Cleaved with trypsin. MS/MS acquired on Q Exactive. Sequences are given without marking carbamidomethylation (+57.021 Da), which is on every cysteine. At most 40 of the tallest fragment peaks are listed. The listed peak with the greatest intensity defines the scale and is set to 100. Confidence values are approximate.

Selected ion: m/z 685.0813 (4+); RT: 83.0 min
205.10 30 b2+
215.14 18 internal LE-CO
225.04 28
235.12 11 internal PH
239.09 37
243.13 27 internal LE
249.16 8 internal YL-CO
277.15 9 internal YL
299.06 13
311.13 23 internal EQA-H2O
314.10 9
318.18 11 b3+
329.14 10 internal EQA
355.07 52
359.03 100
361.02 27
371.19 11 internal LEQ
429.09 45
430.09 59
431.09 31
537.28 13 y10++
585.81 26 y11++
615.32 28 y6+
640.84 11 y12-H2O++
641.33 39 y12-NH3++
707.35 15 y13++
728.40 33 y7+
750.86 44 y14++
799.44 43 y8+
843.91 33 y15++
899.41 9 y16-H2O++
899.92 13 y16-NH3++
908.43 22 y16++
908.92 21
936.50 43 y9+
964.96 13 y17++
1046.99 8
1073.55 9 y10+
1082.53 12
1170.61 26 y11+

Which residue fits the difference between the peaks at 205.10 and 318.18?
They sit 113.08 apart, and that matches leucine or isoleucine (L/I) (residue mass 113.08).

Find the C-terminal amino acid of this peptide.
Arginine [R].

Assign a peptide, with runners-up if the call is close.
GFLEQAYLEWSDQPHHALGGQTPR [very high]